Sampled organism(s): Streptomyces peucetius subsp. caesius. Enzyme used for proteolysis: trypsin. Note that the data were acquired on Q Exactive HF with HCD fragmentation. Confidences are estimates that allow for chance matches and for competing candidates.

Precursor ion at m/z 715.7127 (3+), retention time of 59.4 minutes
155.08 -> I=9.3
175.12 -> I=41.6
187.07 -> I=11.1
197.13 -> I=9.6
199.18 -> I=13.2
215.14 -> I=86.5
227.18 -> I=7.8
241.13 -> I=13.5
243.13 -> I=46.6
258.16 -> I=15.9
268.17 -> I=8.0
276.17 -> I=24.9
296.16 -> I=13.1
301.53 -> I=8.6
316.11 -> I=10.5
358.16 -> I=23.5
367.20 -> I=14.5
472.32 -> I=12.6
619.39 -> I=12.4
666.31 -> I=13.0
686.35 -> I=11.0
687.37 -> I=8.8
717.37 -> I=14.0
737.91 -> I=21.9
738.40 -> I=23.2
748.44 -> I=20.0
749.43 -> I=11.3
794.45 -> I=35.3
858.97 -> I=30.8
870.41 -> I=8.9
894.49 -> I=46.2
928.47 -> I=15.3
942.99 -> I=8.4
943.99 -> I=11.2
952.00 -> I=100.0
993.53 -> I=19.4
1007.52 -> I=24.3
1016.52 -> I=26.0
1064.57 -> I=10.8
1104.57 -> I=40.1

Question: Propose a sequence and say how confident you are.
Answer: LEDAELTRLPGSDEFALLR (0.99)

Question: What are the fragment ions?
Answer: 952.00 -> y17 2+ | 215.14 -> a2 | 243.13 -> b2 | 894.49 -> y16 2+ | 175.12 -> y1 | 1104.57 -> y10 | 794.45 -> y14 2+ | 858.97 -> y15 2+ | 1016.52 -> y18 2+ | 1007.52 -> y9 | 358.16 -> b3 | 737.91 -> y13 2+ | 748.44 -> y6 | 258.16 -> int. TR | 928.47 -> b8 | 199.18 -> int. LL-CO | 472.32 -> y4 | 619.39 -> y5 | 187.07 -> int. DA | 316.11 -> int. EDA | 155.08 -> int. PG | 687.37 -> y12 2+ | 942.99 -> y17-H2O 2+ | 268.17 -> int. LPG | 227.18 -> int. LL